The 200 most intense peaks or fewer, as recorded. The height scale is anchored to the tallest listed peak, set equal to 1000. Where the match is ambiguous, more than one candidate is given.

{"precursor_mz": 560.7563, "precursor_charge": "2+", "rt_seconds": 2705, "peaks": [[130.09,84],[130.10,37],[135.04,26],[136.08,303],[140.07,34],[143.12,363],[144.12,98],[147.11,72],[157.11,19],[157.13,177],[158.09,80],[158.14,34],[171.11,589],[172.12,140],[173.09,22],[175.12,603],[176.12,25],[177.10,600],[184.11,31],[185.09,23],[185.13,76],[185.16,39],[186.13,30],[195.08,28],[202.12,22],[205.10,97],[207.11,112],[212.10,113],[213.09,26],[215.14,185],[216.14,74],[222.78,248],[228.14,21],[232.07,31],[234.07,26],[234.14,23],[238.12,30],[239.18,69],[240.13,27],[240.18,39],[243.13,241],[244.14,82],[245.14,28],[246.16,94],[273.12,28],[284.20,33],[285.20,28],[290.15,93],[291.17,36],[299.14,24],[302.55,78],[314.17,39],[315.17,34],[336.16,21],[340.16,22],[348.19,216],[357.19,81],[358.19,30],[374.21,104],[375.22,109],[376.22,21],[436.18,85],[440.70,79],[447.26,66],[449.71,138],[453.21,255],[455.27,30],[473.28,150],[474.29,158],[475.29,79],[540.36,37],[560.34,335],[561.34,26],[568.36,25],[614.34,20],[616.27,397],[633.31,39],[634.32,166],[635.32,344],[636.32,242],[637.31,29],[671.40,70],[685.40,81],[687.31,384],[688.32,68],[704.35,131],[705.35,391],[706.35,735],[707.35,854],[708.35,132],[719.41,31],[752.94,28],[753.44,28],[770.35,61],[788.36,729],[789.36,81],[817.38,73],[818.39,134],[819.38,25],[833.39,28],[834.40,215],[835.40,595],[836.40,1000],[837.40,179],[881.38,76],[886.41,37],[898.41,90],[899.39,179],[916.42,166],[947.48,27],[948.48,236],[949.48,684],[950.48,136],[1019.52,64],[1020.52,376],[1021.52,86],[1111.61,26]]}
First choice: GFQTAYYDR (high)
Calculated monoisotopic mass: 1119.4985 Da
Precursor error: -0.4 ppm
Bond coverage: 7 of 8
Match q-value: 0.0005
Protein: Aquaporin PIP2-7 (KK1_022159, A0A151TNA2)
Residues: 145-153
Protein's organism: Cajanus cajan
Fragment ions: 136.08 is immonium Y; 157.11 is y1-H2O+; 158.09 is y1-NH3+; 175.12 is y1+; 176.12 is y1+ M+1; 177.10 is a2+; 205.10 is b2+; 273.12 is y2-NH3+; 290.15 is y2+; 336.16 is internal TAY; 436.18 is y3-NH3+; 449.71 is y7-H2O++; 453.21 is y3+; 616.27 is y4+; 687.31 is y5+; 688.32 is y5+ M+1; 770.35 is y6-H2O+; 788.36 is y6+; 789.36 is y6+ M+1; 898.41 is y7-H2O+; 899.39 is y7-NH3+; 916.42 is y7+

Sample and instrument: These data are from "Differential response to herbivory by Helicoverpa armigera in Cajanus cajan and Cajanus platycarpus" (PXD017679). The sample was prepared from Cajanus cajan. Sample conditions: material: leaf. The proteins had been digested by trypsin. Instrument for these spectra: Q Exactive HF.